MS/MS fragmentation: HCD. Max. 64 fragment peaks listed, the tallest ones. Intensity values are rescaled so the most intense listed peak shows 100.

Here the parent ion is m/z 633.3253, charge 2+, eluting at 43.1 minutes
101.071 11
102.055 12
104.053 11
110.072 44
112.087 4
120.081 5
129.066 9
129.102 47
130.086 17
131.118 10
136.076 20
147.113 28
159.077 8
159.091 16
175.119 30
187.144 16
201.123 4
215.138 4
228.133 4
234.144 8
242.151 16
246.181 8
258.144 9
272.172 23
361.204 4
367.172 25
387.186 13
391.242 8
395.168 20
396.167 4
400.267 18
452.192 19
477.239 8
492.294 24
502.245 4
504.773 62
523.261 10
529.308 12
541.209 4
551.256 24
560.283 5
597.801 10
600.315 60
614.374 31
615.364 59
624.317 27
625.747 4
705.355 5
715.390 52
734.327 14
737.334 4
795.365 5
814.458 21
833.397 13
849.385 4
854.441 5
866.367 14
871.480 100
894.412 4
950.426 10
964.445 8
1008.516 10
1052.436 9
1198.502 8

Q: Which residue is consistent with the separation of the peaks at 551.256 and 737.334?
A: Here the gap is 186.078, a match for tryptophan (W) with its residue mass of 186.079.

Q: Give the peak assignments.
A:
- y1, 175.119
- y2, 272.172
- y3, 400.267
- y4, 529.308
- y5, 715.390
- y6, 814.458
- y7, 871.480
- y8(2+), 504.773
- y10(2+), 597.801
- b2, 129.066
- b4, 395.168
- b5, 452.192
- b6, 551.256
- b7, 737.334
- y9-18(2+), 560.283
- a2, 101.071
- a4, 367.172
- a6, 523.261
- prec-18(2+), 624.317
- int. EK, 258.144
- immonium E, 102.055
- immonium H, 110.072
- immonium R-17, 112.087
- immonium W, 159.091

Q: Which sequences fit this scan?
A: AGEHGVWEKPR (confident, 99%)

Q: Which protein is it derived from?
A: MARVEL domain-containing protein 3 (MARVELD3, Q96A59), residues 101 to 111.

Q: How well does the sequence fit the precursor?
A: The m/z calculates to 633.3229, so the error is +3.8 ppm.